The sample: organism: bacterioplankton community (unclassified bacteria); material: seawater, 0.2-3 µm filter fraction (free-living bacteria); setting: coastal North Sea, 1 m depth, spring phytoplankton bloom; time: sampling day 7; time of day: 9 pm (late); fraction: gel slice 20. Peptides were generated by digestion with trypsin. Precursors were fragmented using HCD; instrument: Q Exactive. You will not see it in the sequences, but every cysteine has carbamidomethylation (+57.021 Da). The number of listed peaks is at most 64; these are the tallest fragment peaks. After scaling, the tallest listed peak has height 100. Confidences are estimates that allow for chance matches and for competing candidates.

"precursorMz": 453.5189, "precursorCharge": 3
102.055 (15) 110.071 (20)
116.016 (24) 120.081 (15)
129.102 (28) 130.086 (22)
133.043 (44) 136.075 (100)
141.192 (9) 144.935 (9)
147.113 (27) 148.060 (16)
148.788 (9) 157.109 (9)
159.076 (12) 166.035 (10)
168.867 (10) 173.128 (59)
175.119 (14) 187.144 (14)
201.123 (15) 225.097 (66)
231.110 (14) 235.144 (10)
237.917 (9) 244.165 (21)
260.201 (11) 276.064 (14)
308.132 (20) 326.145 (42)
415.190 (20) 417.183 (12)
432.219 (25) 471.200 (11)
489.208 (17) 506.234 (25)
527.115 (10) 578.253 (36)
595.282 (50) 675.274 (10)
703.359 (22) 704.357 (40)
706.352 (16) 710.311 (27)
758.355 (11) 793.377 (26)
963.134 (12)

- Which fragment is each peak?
  148.060 y(1) +E, 432.219 y(3) +RQ, 595.282 y(4) +Y, 710.311 y(5) +D, 225.097 b(2) +SH, 326.145 b(3) +T, 489.208 b(4) +Y, 415.190 y(3)-NH3, 578.253 y(4)-NH3, 308.132 b(3)-H2O, 471.200 b(4)-H2O, 276.064 int CD, 102.055 immonium E, 110.071 immonium H, 133.043 immonium C(cam), 136.075 immonium Y

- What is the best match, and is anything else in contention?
  SHTYCDYRQE (0.99)

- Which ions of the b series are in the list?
  b2, b3 and b4.